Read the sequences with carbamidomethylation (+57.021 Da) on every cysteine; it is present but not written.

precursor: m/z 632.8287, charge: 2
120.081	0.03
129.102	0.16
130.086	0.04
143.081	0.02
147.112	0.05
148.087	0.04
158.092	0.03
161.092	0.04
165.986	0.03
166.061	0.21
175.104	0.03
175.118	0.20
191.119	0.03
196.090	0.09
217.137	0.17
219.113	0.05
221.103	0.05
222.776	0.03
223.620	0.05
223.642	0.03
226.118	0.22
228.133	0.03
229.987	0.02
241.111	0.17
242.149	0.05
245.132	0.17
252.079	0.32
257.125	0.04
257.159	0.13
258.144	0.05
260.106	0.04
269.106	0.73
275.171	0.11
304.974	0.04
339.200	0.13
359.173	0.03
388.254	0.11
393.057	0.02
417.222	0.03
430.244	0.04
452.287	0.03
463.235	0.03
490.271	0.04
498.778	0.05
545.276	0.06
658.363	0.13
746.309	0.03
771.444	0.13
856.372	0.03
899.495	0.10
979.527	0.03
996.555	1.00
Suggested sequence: MHPQIIQQNR (confident, 99%)
Precursor error: -6.1 ppm
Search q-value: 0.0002
Source protein: RNA exonuclease 4 (Rexo4, Q6PAQ4)
Position in protein: 110-119
Protein's organism: Mus musculus
Stretches of unproven order: M1-H2, Q8-N9
Peak labels:
- 175.12: y1
- 417.22: y3
- 545.28: y4
- 658.36: y5
- 771.44: y6
- 899.50: y7
- 996.56: y8
- 498.78: y8^2+
- 269.11: b2
- 158.09: y1-NH3
- 979.53: y8-NH3
- 490.27: y8-NH3^2+
- 241.11: a2
- 226.12: int. PQ
- 242.15: int. QI
- 257.13: int. QQ
- 339.20: int. PQI
- 452.29: int. PQII

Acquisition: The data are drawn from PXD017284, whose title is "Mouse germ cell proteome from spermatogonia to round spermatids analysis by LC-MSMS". Taxonomy: Mus musculus. Sample details: material: male germ cells; fraction: fraction 4. Enzyme: trypsin. Fragmentation was carried out by HCD, with Q Exactive HF as the instrument.